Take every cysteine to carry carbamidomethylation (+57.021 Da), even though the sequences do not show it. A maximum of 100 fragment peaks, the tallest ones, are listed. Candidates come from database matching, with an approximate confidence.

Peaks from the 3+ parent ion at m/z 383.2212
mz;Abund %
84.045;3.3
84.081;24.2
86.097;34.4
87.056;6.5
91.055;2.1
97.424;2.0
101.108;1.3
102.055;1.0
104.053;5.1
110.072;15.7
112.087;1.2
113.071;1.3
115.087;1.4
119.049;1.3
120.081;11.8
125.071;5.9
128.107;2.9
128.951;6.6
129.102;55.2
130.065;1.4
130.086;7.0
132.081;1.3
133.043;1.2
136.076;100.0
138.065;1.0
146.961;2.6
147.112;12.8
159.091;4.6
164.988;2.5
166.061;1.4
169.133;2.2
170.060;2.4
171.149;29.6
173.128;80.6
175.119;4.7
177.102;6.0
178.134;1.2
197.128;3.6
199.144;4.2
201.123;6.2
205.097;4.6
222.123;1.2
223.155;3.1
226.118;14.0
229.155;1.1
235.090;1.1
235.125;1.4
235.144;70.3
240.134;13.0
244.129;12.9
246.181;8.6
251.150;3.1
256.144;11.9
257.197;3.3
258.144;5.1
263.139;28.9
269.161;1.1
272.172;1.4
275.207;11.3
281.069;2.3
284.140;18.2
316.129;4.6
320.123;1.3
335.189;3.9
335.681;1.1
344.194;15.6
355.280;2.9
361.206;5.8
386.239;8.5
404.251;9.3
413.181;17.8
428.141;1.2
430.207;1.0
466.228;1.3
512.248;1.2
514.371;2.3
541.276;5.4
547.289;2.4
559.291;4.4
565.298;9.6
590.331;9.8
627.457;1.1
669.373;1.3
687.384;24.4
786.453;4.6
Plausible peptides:
1. VYVVPWEKK 99%
Modified residues: none; Formula: C57H86N12O13; Calculated monoisotopic mass: 1146.6437 Da; Mass error: -1.7 ppm; Matched intensity: 52%; Bonds covered: 7 of 8; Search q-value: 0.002; Source protein: Kininogen-1 (KNG1, P01042); Location: 355-363; Precursor neutral mass: 1146.642 Da; Termini: one end was not made by the enzyme; Residues whose order the peaks leave open: V1-Y2
What each peak is: 84.045 = immonium E-H2O | 84.081 = immonium K-NH3 | 101.108 = immonium K | 102.055 = immonium E | 129.102 = y1-H2O | 130.086 = y1-NH3 | 136.076 = immonium Y | 147.112 = y1 | 159.091 = immonium W | 235.144 = a2 | 257.197 = y2-H2O | 263.139 = b2 | 275.207 = y2 | 335.189 = y5-H2O^2 | 335.681 = y5-NH3^2 | 344.194 = y5^2 | 386.239 = y3-H2O | 404.251 = y3 | 413.181 = internal-PWE | 512.248 = internal-VPWE | 541.276 = internal-PWEK | 590.331 = y4 | 669.373 = y5-H2O | 687.384 = y5 | 786.453 = y6

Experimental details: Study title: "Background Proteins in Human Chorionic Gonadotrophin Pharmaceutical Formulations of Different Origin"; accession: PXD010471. Derived from Homo sapiens. Proteins were digested with trypsin. The instrument was Q Exactive, and the fragmentation method was HCD.